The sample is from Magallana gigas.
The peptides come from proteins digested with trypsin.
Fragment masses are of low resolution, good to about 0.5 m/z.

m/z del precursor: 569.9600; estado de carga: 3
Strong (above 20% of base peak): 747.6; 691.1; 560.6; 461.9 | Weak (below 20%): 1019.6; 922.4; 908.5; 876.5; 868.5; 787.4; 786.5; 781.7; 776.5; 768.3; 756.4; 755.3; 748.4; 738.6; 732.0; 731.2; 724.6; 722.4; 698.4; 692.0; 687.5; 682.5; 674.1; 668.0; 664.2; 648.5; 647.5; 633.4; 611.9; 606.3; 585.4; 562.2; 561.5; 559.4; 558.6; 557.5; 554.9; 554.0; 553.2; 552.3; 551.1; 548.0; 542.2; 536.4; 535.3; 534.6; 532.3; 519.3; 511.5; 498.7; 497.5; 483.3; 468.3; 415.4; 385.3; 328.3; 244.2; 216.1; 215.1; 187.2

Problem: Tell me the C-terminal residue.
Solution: Lysine (K).

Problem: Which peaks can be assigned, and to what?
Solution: 747.6 y15^2 | 691.1 y14^2 | 461.9 y9^2 | 498.7 y15^3 | 647.5 y13^2 | 786.5 b8 | 611.9 y12^2 | 554.9 y11^2 | 215.1 b2 | 787.4 b8 13C | 468.3 b5-18 | 415.4 b4

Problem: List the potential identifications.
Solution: TLLSANADPGIHNEAGK
Est. probability: 99%
Runners-up: n/a

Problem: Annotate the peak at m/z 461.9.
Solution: m/z 461.9 is y9^2: the last 9 residues (PGIHNEAGK), charge 2+.

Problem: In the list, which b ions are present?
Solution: b2, b4 and b8.

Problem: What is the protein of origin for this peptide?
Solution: Beta-hexosaminidase bacterial type N-terminal domain-containing protein (A0A8W8HZ24), residues 71 to 87.

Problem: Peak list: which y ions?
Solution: y9, y11, y12, y13, y14 and y15.